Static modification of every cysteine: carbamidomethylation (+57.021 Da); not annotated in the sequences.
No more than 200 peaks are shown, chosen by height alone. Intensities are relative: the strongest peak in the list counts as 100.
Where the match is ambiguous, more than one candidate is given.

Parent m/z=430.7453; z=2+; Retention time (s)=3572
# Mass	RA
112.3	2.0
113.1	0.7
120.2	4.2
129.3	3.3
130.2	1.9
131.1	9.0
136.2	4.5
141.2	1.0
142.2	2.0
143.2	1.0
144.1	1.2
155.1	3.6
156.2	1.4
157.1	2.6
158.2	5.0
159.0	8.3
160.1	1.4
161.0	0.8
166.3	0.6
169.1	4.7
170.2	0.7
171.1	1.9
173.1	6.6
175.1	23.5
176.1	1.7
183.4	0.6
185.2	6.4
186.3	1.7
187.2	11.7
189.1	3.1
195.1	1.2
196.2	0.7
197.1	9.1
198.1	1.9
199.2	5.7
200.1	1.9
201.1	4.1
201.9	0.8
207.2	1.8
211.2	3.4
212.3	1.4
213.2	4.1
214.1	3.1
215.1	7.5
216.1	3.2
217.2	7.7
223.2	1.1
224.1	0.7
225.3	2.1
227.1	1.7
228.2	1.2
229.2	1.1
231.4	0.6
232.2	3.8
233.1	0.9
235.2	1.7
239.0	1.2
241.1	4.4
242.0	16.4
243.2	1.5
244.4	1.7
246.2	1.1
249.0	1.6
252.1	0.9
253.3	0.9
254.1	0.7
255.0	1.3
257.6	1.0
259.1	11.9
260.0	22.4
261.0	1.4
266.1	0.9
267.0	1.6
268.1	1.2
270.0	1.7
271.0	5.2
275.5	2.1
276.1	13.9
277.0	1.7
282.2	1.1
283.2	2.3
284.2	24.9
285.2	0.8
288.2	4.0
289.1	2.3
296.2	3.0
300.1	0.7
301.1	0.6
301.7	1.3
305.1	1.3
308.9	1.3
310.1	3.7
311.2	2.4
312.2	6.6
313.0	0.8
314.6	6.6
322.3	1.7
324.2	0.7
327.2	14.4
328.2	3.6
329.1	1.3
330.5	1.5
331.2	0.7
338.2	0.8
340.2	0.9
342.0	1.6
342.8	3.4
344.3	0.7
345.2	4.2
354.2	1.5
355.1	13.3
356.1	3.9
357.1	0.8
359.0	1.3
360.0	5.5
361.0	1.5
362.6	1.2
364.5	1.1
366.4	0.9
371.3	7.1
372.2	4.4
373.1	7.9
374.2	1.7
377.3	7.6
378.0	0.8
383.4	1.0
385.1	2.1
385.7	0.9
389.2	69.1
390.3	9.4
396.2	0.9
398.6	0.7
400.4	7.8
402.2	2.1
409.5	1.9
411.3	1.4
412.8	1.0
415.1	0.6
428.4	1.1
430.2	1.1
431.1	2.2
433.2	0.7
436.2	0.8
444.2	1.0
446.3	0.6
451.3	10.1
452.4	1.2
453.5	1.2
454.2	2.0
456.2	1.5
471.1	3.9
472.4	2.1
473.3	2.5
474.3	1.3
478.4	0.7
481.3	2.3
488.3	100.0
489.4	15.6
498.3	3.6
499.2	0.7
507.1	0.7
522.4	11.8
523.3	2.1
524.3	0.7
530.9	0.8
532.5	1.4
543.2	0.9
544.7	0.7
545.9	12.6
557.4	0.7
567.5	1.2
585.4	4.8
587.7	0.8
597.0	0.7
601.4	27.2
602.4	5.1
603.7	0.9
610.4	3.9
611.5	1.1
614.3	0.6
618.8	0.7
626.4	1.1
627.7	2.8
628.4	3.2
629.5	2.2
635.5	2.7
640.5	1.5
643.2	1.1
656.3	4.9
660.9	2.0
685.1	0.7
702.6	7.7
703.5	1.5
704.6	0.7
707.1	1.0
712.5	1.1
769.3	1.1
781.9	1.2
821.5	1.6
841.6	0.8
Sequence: (carb)-DTLVLTR
Match confidence: high, 85%
Monoisotopic mass: 859.4763 Da
Error: -0.3 ppm
Matched intensity: 46%
Bond coverage: 6 of 6
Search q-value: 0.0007
Taxon: Methylorubrum extorquens
Observed mass: 859.476 Da
Order taken from the database: none
Interpreted peaks: 131.1 a1 | 157.1 y1-H2O | 159.0 b1 | 175.1 y1 | 242.0 b2-H2O | 259.1 y2-NH3 | 260.0 b2 | 276.1 y2 | 345.2 a3 | 355.1 b3-H2O | 356.1 b3-H2O 13C | 371.3 y3-H2O | 373.1 b3 | 374.2 b3 13C | 389.2 y3 | 390.3 y3 13C | 454.2 b4-H2O | 488.3 y4 | 489.4 y4 13C | 585.4 b5 | 601.4 y5 | 602.4 y5 13C

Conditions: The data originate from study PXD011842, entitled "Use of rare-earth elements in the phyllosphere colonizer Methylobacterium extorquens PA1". The sample was obtained from Methylorubrum extorquens PA1. Proteolysis: trypsin. Spectra were recorded on Orbitrap Fusion using HCD fragmentation. Fragment masses are of low resolution, good to about 0.5 m/z.